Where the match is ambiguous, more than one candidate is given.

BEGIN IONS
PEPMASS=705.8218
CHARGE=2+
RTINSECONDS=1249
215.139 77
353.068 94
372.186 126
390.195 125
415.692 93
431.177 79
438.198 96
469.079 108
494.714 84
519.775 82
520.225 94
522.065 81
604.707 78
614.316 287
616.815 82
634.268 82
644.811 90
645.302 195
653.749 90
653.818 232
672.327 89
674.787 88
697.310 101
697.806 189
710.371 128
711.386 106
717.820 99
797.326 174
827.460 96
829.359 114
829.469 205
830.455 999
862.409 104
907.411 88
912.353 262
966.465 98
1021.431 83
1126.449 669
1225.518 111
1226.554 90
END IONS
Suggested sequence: (+57.02)-KVDVDEYDENK (likely); alternatively K(+57.02)VDVDEYDENK (long shot)
Too few site-determining ions to place the modification firmly.
Source protein: Actin-related protein 2/3 complex subunit 5 (ARPC5, O15511) | Measured neutral mass: 1409.629 Da
Peak annotations (top candidate): {"y3": 390.195, "y6": 797.326, "y7": 912.353, "y9": 1126.449, "y10": 1225.518, "b5": 614.316, "b6²⁺": 372.186, "b8": 1021.431, "prec-NH3²⁺": 697.310}

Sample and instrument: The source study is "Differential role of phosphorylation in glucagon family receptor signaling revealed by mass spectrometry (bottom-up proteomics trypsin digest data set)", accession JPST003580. This one is from Homo sapiens. The sample: strain: FreeStyle 293-F; material: cells; treatment: vehicle (DMSO); time: 10 min. Digestion: trypsin.